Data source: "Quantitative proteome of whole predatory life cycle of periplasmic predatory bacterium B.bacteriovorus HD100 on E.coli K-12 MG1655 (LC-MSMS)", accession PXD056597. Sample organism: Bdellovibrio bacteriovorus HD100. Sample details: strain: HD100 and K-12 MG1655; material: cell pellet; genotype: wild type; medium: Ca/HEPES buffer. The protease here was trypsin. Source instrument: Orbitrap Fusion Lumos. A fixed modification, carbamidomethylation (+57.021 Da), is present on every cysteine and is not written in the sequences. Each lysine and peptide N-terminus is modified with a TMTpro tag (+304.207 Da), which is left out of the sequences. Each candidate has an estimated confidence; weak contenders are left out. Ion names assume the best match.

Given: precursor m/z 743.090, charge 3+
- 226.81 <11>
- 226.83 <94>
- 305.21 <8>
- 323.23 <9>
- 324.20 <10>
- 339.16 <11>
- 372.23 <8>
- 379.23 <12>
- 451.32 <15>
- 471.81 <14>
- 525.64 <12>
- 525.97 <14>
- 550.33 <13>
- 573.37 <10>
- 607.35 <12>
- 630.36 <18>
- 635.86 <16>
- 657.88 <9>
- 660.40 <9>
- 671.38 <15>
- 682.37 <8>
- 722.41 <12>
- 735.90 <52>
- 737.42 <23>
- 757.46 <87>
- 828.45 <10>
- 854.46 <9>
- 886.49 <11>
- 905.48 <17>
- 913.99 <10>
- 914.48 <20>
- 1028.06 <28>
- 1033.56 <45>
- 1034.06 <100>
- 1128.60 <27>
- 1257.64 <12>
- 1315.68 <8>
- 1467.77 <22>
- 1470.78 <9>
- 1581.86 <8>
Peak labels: 573.37 is y5, 660.40 is y6, 757.46 is y7, 379.23 is y7++, 886.49 is y8, 1128.60 is y11, 1257.64 is y12, 1467.77 is y14, 324.20 is b2++, 550.33 is b6++, 607.35 is b7++, 635.86 is b8++, 671.38 is b9++, 1470.78 is b10, 735.90 is b10++, 913.99 is b14++, 630.36 is b2-NH3, 372.23 is b3-NH3++, 854.46 is b13-H2O++, 905.48 is b14-NH3++, 737.42 is parent-NH3+++, 305.21 is cleaved tag
Top hit: WRLPIENGAEPSATLIR
P(correct): 0.99
PTMs: only the fixed ones | Matched intensity: 49% | Backbone bonds with an ion: 11 of 16 | Source protein: Putative lipoprotein (Bd2031, Q6MLH9) | Precursor neutral mass: 2226.248 Da